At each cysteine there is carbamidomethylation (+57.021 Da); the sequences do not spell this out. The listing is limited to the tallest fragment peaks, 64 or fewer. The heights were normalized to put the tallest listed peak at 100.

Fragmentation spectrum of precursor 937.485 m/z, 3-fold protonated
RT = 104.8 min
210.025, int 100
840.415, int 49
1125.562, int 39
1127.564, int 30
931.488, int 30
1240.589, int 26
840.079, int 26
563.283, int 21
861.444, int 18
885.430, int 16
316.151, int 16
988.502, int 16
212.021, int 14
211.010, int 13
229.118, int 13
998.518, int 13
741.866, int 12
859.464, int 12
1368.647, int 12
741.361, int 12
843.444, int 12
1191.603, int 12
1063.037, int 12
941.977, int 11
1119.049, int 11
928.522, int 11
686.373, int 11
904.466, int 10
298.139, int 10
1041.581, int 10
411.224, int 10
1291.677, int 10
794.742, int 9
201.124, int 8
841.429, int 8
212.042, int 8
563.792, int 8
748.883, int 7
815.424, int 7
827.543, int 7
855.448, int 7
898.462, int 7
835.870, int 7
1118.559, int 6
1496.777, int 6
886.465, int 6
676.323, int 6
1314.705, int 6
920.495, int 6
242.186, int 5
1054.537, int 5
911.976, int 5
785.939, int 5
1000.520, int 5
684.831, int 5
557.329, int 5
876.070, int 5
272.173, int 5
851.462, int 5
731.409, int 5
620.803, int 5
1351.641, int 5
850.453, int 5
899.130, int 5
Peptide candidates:
#1 VESLKEELICLKQN[+0.9840]HEQEVNTLR: tentative
#2 VESLKEELLCLKQN[+0.9840]HEQEVNTLR: tentative
Leucine and isoleucine cannot be told apart here.
Fragment matches under the best match:
731.409,y6
859.464,y7 +Q
988.502,y8 +E
1125.562,y9 +H
563.283,y9 2+
1240.589,y10 +N[+0.9840]
620.803,y10 2+
1368.647,y11 +Q
684.831,y11 2+
748.883,y12 2+ +K
885.430,y14 2+ +CL
941.977,y15 2+ +I
998.518,y16 2+ +L
1063.037,y17 2+ +E
1127.564,y18 2+ +E
1191.603,y19 2+ +K
1291.677,y21 2+ +SL
861.444,y21 3+
904.466,y22 3+ +E
229.118,b2 +VE
316.151,b3 +S
557.329,b5 +LK
686.373,b6 +E
815.424,b7 +E
1041.581,b9 +LI
1314.705,b11 +CL
785.939,b13 2+ +KQ
843.444,b14 2+ +N[+0.9840]
911.976,b15 2+ +H
1351.641,y11-NH3
676.323,y11-NH3 2+
1054.537,y17-NH3 2+
1118.559,y18-H2O 2+
1119.049,y18-NH3 2+
298.139,b3-H2O
411.224,b4-H2O
201.124,a2
931.488,precursor-H2O 3+
242.186,internal-LK

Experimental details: The study covers Homo sapiens and Mus musculus. The protease here was trypsin. Measured on Q Exactive.